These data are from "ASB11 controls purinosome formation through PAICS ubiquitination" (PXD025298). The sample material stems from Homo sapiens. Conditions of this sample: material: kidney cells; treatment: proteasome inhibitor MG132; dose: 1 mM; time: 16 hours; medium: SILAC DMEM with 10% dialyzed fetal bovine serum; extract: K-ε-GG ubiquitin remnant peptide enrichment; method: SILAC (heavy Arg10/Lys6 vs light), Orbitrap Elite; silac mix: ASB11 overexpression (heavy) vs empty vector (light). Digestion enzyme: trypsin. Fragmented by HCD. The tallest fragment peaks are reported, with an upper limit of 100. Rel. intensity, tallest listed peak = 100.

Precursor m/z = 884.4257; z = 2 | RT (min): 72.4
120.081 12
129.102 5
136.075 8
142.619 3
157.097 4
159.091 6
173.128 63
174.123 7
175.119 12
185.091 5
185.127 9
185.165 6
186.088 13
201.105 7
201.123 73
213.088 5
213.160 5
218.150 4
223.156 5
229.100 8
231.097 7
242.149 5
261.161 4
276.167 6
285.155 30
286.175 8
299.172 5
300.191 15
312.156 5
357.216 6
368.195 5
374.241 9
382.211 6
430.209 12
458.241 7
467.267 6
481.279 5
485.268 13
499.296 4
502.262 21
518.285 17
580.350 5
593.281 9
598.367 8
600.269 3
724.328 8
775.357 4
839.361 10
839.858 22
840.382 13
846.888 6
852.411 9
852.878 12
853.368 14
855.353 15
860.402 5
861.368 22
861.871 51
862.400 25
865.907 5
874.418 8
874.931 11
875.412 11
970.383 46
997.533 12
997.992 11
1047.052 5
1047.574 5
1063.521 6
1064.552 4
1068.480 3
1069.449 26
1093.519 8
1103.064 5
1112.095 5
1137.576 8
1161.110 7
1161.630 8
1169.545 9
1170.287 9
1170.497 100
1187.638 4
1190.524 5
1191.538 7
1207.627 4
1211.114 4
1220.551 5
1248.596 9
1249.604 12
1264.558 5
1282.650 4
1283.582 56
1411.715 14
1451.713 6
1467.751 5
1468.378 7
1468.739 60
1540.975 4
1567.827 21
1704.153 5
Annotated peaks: y10 (1170.497), b2 (201.123), a2 (173.128), y11 (1283.582), y8 (970.383), int(VGQ) (285.155), y9 (1069.449), y7 (855.353), b3 (300.191), b5 (485.268), y4 (430.209), p-H2O++ (875.412), y1 (185.127), imm(Y) (136.075), b4 (357.216), int(GQI) (299.172), b6-H2O (580.350), y14-H2O++ (775.357)
Potential peptides:
1. TVVGQITVDMMYGGMR[Label:13C(6)15N(4)] (prob. 0.99)
Modifications: a heavy SILAC label on R16
Share of listed intensity explained: 40%
Bonds covered: 10 of 15
Source protein: Citrate synthase, mitochondrial (CS, O75390)
Residues: 58-73
Protein's organism: Homo sapiens
Measured neutral mass: 1766.837 Da